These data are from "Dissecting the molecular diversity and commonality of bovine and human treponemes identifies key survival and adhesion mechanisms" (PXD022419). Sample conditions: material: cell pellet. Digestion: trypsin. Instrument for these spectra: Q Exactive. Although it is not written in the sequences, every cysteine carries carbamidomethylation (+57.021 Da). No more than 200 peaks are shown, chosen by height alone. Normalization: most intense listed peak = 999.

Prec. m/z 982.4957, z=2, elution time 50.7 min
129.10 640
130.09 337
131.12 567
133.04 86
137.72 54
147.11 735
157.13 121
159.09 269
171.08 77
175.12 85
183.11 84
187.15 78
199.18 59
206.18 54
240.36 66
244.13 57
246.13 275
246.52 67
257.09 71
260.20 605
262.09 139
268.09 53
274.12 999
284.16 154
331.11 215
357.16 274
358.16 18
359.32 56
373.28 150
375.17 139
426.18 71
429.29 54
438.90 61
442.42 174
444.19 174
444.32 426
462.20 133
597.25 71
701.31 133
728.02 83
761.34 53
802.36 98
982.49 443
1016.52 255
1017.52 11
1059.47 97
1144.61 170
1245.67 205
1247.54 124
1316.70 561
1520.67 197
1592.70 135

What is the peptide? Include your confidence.
ICTSWATKDENVDALIK
Conf.: 0.99
Could also be: -

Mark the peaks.
147.11: y1, 260.20: y2, 373.28: y3, 444.32: y4, 1016.52: y9, 1245.67: y11, 1316.70: y12, 274.12: b2, 375.17: b3, 462.20: b4, 1520.67: b13, 130.09: y1-NH3, 357.16: b3-H2O, 444.19: b4-H2O, 701.31: b6-H2O, 802.36: b7-H2O, 246.13: a2, 244.13: internal KD, 262.09: internal CT, 133.04: imm. C(cam), 159.09: imm. W, 358.16: b3-H2O iso1, 1017.52: y9 iso1

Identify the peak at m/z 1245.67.
The peak at m/z 1245.67 is assigned to y11, which represents the last 11 residues (TKDENVDALIK), charge 1+.

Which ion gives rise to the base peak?
The annotation at m/z 274.12 is b2, which stands for the first 2 residues (IC), charge 1+.

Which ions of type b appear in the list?
b2, b3, b4 and b13.